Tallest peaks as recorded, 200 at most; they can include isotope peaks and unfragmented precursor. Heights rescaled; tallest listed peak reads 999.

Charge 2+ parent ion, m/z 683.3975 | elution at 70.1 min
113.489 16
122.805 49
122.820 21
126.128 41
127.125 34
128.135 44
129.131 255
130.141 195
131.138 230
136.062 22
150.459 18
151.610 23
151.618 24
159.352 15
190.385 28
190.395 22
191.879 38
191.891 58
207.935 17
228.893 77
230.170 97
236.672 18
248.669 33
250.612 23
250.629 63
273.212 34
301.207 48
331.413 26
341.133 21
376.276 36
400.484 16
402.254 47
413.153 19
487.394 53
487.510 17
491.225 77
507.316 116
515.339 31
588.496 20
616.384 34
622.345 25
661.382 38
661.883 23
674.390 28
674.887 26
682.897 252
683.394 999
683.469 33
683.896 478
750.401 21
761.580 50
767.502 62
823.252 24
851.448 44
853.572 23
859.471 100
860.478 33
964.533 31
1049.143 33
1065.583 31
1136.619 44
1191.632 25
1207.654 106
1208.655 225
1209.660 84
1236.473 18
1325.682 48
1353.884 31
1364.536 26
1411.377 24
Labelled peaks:
- y1 +K[TMT6plex], 376.276
- y2 +M, 507.316
- y3 +D, 622.345
- y4 +Q, 750.401
- y5 +T, 851.448
- y6 +L, 964.533
- y7 +T, 1065.583
- b1 +[TMT6plex]-A, 301.207
- b2 +T, 402.254
- b3 +L, 515.339
- b4 +T, 616.384
- b6 +QD, 859.471
- a1, 273.212
- precursor-H2O^2, 674.390
- precursor^2, 683.394
- intact tag, 230.170
- reporter, 126.128
- reporter, 127.125
- reporter, 128.135
- reporter, 129.131
- reporter, 130.141
- reporter, 131.138
- precursor-H2O^2+i, 674.887
- precursor^2+i, 683.896
- b6+i, 860.478
Peptide candidates:
- [TMT6plex]-ATLTQDMK[TMT6plex] | 99%
Matched intensity: 61% | Bond coverage: 7 of 7 | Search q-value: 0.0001 | Precursor neutral mass: 1364.780 Da | Order not fixed by the main ion series: none

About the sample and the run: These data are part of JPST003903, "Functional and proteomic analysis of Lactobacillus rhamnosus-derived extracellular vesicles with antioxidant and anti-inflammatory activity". The analysed material came from Lacticaseibacillus rhamnosus. Protein cleavage by trypsin. Which fragmentation method? HCD.